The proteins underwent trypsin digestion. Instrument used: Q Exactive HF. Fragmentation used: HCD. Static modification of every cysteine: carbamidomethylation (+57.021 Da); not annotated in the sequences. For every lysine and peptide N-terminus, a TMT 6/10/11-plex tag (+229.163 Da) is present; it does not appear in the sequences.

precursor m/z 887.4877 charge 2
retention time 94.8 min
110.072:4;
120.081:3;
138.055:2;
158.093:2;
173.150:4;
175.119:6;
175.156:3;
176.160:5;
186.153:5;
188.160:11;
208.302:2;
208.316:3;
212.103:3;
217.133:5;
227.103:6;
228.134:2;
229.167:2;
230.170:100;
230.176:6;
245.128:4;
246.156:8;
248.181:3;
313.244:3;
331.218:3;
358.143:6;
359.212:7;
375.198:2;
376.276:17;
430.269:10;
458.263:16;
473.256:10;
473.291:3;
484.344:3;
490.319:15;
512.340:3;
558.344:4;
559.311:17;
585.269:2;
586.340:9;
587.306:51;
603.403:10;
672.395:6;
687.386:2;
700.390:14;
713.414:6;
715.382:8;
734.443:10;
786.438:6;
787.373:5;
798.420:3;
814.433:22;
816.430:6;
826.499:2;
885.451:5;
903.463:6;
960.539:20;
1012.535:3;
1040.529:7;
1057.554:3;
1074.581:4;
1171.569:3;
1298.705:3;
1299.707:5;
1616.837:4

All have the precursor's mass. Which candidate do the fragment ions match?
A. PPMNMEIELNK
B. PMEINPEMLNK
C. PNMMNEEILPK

B; PMEINPEMLNK. Matched ions (b and y): 4 for A, 12 for B and 1 for C.

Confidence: 99%
Assigned peaks: 230.170 is tag ion, 587.306 is b3+, 814.433 is b5+, 960.539 is y6+, 559.311 is a3+, 376.276 is y1+, 458.263 is b2+, 490.319 is y2+, 700.390 is b4+, 430.269 is a2+, 603.403 is y3+, 734.443 is y4+, 1040.529 is b7+, 358.143 is internal PEM, 227.103 is internal PE, 672.395 is a4+, 786.438 is a5+, 1299.707 is y9-H2O+ isotope, 1074.581 is y7+, 1171.569 is b8+, 1298.705 is y9-H2O+, 212.103 is internal NP, 473.291 is y2-NH3+, 1057.554 is y7-NH3+, 1012.535 is a7+, 228.134 is internal IN, 585.269 is internal PEMLN